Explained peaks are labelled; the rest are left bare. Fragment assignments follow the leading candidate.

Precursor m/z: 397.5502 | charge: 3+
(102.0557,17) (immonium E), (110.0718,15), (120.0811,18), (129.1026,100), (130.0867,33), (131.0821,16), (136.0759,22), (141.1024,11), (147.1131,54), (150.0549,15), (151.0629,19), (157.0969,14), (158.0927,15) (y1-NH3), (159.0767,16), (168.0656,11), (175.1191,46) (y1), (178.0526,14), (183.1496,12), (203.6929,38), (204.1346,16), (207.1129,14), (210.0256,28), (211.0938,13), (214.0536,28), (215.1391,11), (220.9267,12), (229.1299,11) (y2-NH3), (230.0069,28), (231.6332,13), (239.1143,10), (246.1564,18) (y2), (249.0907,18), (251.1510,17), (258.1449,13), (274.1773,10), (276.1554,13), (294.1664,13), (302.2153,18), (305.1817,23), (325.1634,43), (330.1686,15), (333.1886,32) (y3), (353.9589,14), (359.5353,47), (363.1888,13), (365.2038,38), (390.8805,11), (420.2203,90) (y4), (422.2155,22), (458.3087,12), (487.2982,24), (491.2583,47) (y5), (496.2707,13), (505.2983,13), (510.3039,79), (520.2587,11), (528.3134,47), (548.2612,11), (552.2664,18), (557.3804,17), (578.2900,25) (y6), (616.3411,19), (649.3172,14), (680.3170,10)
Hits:
#1 LKEELSASSAR (0.98)
Elemental formula: C49H87N15O19
Precursor error: -1.3 ppm
Matched intensity: 20%
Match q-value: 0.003
Protein: Kinesin-like protein KIF20B (KIF20B, Q96Q89)
Position in protein: 1260-1270
Neutral mass: 1189.629 Da
Residues the ladder does not order: L1-L5

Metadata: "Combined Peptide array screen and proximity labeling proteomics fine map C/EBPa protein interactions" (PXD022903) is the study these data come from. Species of origin: Homo sapiens. Recorded for this sample: strain: NB4; material: cells; extract: neutravidin pulldown of biotinylated proteins; method: BioID, label-free DDA, Q Exactive HF-X. The peptides result from digestion with trypsin. Fragmented using HCD.